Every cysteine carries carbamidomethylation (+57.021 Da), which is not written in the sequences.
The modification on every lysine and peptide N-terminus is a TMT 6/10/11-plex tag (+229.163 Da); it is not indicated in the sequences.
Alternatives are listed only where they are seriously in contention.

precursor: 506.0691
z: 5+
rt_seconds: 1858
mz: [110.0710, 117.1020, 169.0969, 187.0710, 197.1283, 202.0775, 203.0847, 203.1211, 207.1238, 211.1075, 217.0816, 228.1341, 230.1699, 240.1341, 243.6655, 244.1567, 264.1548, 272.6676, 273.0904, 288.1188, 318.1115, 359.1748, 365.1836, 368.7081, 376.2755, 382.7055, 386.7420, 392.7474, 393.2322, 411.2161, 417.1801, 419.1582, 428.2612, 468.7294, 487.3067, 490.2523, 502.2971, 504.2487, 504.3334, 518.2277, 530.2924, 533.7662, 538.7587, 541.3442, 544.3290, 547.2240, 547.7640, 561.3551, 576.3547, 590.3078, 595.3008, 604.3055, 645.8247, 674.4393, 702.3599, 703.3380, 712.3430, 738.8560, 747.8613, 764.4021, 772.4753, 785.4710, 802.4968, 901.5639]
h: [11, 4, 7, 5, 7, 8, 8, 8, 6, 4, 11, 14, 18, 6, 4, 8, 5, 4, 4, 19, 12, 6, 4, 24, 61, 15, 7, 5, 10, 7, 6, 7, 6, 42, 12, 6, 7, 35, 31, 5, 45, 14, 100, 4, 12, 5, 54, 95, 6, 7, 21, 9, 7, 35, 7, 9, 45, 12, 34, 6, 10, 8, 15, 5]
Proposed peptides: {"YHPHGDASITDAMVQIGQK": "99%"}
PTMs: only the fixed ones
Chemical formula: C105[13C]8H178N28[15N]2O33S
Intensity explained: 83%
Bonds covered: 16 of 18
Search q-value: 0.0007
Neutral mass: 2525.309 Da
Stretches of unproven order: P3-H4, T10-D11
Fragment ions: 110.0710 immonium H | 187.0710 internal-DA | 203.0847 internal-AM | 217.0816 internal-TD | 228.1341 internal-VQ | 230.1699 intact tag | 244.1567 y2-NH3(2+) | 272.6676 y3-NH3(2+) | 288.1188 internal-TDA | 318.1115 internal-DAM | 359.1748 internal-MVQ | 376.2755 y1 | 382.7055 b4(2+) | 393.2322 b1 | 411.2161 b5(2+) | 417.1801 internal-DAMV | 419.1582 internal-TDAM | 468.7294 b6(2+) | 487.3067 y2-NH3 | 502.2971 a2 | 504.2487 b7(2+) | 504.3334 y2 | 530.2924 b2 | 538.7587 b8-H2O(2+) | 544.3290 y3-NH3 | 547.7640 b8(2+) | 561.3551 y3 | 595.3008 b9-H2O(2+) | 604.3055 b9(2+) | 645.8247 b10-H2O(2+) | 674.4393 y4 | 703.3380 b11-H2O(2+) | 712.3430 b11(2+) | 738.8560 b12-H2O(2+) | 747.8613 b12(2+) | 764.4021 b4 | 785.4710 y5-NH3 | 802.4968 y5 | 901.5639 y6

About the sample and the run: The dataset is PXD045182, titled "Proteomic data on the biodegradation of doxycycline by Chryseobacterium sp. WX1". Biological source: Chryseobacterium sp. P567. A doxycycline-degrading bacterium, Chryseobacterium sp. WX1, was studied to understand the molecular basis of doxycycline degradation. Cells were grown in triplicate in degradation medium with or without doxycycline (50 mg/L) for 24 h, and proteomes were compared by TMT-labelled quantitative proteomics, with the pooled TMT sample fractionated into 14 runs. Proteins were subjected to digestion with trypsin. Fragmentation: HCD; instrument: Orbitrap Exploris 480.